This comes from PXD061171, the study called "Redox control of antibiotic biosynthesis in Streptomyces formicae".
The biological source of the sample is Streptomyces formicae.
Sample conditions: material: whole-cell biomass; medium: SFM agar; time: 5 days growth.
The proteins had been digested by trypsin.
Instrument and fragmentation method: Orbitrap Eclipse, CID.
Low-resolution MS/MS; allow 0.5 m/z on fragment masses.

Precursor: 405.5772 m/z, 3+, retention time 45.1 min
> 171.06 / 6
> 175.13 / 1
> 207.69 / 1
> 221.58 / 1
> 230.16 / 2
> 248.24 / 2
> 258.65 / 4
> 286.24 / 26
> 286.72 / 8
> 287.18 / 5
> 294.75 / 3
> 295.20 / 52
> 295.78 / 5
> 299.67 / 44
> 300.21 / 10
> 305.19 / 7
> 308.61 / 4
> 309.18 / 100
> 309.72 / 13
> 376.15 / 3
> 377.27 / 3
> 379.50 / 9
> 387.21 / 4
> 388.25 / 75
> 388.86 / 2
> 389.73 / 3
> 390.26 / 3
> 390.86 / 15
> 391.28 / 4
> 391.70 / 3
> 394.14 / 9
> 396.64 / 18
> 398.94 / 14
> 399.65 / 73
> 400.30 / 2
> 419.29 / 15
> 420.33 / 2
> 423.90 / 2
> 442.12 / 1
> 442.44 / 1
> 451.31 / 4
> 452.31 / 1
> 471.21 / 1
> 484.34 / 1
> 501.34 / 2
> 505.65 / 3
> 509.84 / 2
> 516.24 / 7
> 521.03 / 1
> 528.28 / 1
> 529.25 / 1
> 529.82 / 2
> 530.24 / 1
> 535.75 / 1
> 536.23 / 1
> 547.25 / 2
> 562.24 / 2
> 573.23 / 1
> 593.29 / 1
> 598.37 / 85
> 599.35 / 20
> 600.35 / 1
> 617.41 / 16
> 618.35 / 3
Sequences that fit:
- (tmtpro)-NPTPQVVR 98%
Molecular formula: C47[13C]7H92N14[15N]2O15
Theoretical neutral mass: 1213.7104 Da
Error: -0.5 ppm
Matched intensity: 37%
Bonds covered: 3 of 7
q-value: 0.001
Protein: Regulatory protein (KY5_0675, A0A291Q2E2)
Residues: 190-197
Neutral mass: 1213.710 Da
Order not shown by the fragments: P4-R8
Fragment matches: y5^2+ = 299.67 | a1 = 391.28 | y7^2+ = 398.94 | parent-H2O^3+ = 399.65 | b1 = 419.29 | b1 isotope = 420.33 | b2 = 516.24 | y5 = 598.37 | b3 = 617.41 | b3 isotope = 618.35